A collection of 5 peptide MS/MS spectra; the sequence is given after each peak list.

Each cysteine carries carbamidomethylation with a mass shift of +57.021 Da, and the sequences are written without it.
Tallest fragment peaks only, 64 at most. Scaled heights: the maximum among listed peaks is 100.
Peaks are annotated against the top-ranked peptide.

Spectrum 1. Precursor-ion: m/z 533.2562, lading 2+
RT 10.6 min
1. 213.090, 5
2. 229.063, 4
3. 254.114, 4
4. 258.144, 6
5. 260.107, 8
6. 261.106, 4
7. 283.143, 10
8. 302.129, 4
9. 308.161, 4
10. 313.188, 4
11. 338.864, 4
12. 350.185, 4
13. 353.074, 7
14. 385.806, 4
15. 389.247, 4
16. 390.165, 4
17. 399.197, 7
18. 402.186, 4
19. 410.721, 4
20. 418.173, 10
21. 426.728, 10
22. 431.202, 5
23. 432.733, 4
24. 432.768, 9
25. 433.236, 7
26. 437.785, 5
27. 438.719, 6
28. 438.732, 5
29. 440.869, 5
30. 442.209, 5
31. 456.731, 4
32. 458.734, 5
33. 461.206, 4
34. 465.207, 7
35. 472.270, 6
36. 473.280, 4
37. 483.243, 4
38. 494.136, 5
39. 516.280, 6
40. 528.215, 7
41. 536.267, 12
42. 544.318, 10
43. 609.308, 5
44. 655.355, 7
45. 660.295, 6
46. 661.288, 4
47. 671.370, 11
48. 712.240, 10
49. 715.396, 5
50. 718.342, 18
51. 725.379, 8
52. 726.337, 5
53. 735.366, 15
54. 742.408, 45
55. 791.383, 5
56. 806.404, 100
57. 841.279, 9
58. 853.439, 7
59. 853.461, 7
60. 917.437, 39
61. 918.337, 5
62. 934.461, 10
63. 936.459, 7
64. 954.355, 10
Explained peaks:
mz,ion
389.25,y3 +IEK
536.27,y4 +M[+15.9949]
735.37,y6 +QA
806.40,y7 +A
934.46,y8 +Q
260.11,b2 +MQ
258.14,y2-H2O
671.37,y6-CH4SO
718.34,y6-NH3
742.41,y7-CH4SO
917.44,y8-NH3
458.73,y8-H2O++
390.17,int. M[+15.9949]IE
399.20,int. QAQA
418.17,int. AQAM[+15.9949]
461.21,int. AM[+15.9949]IE
Candidate sequences:
1. MQAQAM[+15.9949]IEK (99%)

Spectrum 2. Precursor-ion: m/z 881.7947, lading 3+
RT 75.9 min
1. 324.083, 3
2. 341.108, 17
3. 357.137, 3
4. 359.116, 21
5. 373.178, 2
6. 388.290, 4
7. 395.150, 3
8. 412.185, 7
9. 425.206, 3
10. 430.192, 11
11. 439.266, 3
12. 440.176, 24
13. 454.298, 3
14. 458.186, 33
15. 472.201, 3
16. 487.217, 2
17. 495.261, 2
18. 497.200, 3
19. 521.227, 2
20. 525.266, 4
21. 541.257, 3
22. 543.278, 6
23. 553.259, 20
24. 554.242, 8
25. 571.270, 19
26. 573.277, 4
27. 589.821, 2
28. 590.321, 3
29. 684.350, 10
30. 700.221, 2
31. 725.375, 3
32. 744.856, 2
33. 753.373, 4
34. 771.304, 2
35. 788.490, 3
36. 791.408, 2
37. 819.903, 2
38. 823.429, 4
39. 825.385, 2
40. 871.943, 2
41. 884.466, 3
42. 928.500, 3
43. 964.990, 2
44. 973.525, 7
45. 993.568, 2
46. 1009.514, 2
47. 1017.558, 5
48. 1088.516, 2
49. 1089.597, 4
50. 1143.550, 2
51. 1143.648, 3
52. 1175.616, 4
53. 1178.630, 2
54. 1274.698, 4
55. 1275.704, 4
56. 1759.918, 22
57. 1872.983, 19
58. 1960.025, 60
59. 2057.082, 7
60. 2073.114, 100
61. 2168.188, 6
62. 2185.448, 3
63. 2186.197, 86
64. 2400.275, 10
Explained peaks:
mz,ion
388.29,y3 +IKK
788.49,y7
1017.56,y9 +ND
1175.62,y11 +SA
1274.70,y12 +V
823.43,y16++
1759.92,y17 +N
1872.98,y18 +I
1960.03,y19 +S
2073.11,y20 +I
2186.20,y21 +I
2400.28,y23 +DV
359.12,b3 +END
458.19,b4 +V
571.27,b5 +I
684.35,b6 +I
884.47,b8 +SI
871.94,y17-NH3++
928.50,y18-NH3++
2168.19,y21-H2O
341.11,b3-H2O
440.18,b4-H2O
553.26,b5-H2O
554.24,b5-NH3
753.37,b7-H2O
430.19,a4
543.28,a5
1275.70,y12 M+1
Candidate sequences:
1. ENDVIISINGQSVVSANDVSDVIKK (99%)

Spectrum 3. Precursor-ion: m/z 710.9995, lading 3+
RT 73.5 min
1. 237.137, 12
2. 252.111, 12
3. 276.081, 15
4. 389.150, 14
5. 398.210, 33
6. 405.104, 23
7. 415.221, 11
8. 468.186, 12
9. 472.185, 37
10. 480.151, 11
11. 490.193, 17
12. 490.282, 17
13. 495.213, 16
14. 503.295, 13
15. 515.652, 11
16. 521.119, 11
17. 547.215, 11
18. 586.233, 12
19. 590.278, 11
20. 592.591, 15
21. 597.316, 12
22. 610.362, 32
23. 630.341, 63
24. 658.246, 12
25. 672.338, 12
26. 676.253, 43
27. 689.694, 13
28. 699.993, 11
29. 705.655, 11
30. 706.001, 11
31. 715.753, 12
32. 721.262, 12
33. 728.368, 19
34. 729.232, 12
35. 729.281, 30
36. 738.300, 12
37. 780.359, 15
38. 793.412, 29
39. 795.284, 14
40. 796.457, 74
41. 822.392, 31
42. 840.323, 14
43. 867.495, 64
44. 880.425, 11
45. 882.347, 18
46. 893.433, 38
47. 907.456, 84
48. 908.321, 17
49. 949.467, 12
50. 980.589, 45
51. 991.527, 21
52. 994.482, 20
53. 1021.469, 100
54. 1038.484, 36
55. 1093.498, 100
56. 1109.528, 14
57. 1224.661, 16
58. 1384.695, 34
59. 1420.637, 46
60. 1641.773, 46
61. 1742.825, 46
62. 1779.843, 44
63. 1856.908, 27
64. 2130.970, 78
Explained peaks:
mz,ion
398.21,y3 +HNK
610.36,y5 +LV
796.46,y7 +SV
867.50,y8 +A
980.59,y9 +I
1224.66,y11 +ED
1384.70,y12 +C
728.37,y13++ +A
1641.77,y15 +GE
1742.83,y16 +T
389.15,b3 +CDI
490.19,b4 +T
547.22,b5 +G
676.25,b6 +E
472.19,b4-H2O
658.25,b6-H2O
729.28,b7-H2O
2130.97,precursor
405.10,int. CED
Candidate sequences:
1. CDITGEACEDIASVLVHNK (99%)

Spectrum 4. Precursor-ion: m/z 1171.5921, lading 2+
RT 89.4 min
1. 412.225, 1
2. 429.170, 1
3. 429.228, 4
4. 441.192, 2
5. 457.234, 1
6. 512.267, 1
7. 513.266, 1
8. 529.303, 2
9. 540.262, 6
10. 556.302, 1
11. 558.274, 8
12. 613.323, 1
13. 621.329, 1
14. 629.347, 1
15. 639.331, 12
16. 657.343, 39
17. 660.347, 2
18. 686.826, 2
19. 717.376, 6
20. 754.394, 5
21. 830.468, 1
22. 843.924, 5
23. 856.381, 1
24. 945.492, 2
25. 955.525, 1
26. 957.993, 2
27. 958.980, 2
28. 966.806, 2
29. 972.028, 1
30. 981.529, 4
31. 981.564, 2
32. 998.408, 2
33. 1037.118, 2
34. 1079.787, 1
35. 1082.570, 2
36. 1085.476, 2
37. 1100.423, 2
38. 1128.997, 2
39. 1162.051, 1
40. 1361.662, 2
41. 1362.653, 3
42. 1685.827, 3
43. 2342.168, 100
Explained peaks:
mz,ion
660.35,y6
717.38,y7 +G
830.47,y8 +I
945.49,y9 +D
1361.66,y12 +TWE
1685.83,y15 +PQV
429.23,b4
558.27,b5 +E
657.34,b6 +V
754.39,b7 +P
981.53,b9 +QV
1082.57,b10 +T
540.26,b5-H2O
639.33,b6-H2O
629.35,a6
2342.17,precursor
Candidate sequences:
1. ETVVEVPQVTWEDIGGLEDVK (99%)

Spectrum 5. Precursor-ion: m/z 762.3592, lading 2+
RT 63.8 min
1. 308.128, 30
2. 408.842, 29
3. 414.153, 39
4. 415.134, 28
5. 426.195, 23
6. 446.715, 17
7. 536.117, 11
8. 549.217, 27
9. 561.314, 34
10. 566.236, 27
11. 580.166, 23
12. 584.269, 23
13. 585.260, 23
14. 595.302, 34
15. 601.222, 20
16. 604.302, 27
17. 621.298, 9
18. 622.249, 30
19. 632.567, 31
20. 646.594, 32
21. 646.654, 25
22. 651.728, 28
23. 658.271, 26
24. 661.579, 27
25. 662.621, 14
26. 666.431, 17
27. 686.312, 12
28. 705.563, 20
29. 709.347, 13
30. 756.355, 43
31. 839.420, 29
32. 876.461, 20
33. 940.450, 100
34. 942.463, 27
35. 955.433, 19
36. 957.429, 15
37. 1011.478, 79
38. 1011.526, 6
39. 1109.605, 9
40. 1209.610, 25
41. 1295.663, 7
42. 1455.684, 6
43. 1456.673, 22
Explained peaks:
mz,ion
621.30,y5
839.42,y7 +AF
940.45,y8 +T
1011.48,y9 +A
604.30,y11++ +PV
414.15,b4
584.27,b6 +VA
756.36,b8 +TA
595.30,y11-H2O++
957.43,b10-NH3
426.20,int. NDPV
Candidate sequences:
1. SNDPVATAFADM[+15.9949]LR (90%)

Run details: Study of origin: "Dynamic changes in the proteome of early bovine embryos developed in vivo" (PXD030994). Source species: Bos taurus. The study follows proteome changes across preimplantation development of bovine embryos produced in vivo in superovulated, inseminated donor cows. Pools of embryos at successive stages (8-12 cell, morula, compact morula, blastocyst in these runs) were compared by label-free spectral counting, with pairwise comparisons between consecutive stages. The enzyme used for digestion was trypsin. Acquisition instrument: timsTOF Pro.